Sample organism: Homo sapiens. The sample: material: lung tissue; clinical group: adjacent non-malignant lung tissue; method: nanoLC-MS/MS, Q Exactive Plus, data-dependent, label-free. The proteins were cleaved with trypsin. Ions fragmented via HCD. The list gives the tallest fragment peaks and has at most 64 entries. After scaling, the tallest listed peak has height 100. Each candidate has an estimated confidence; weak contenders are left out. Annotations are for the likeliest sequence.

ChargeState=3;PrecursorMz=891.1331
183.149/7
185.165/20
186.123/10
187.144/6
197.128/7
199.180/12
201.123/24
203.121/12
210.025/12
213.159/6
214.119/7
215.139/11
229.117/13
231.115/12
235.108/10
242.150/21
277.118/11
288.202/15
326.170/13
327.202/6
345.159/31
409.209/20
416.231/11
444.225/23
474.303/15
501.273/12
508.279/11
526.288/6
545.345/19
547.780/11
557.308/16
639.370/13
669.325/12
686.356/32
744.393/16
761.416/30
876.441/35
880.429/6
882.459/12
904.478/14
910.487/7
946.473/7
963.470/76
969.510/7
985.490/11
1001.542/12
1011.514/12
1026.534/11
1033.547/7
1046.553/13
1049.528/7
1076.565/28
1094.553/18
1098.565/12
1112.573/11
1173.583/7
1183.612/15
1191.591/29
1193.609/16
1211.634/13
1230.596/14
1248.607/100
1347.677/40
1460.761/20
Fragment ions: y2 (288.202), y4 (474.303), y5 (545.345), y7 (761.416), y8 (876.441), y9 (963.470), y10 (1076.565), y11 (1191.591), y12 (1248.607), y13 (1347.677), y14 (1460.761), b2 (231.115), b3 (345.159), b4 (444.225), b5 (557.308), b6 (686.356), b9 (1011.514), b10 (1112.573), b11 (1211.634), y7-NH3 (744.393), y11-H2O (1173.583), y12-H2O (1230.596), y20-NH3 2+ (1049.528), b6-NH3 (669.325), b8-H2O (880.429), b10-H2O (1094.553), b11-H2O (1193.609), a2 (203.121), a4 (416.231), VL-CO internal (185.165), VN-CO internal (186.123), IT-CO internal (187.144), IT-H2O internal (197.128), TV internal (201.123), VL internal (213.159), VN internal (214.119), IT internal (215.139), DI internal (229.117), PDI internal (326.170), NVL internal (327.202), PDITV internal (526.288), PDITVI internal (639.370)
Proposed peptide: MVNVLEPDITVIVGDLSDSEASVLR
P(correct): 99%
PTMs: none; Cleavages seen: 18 of 24; Protein match: Transmembrane protein with metallophosphoesterase domain (TMPPE, Q6ZT21); Protein positions: 232-256; Measured neutral mass: 2670.377 Da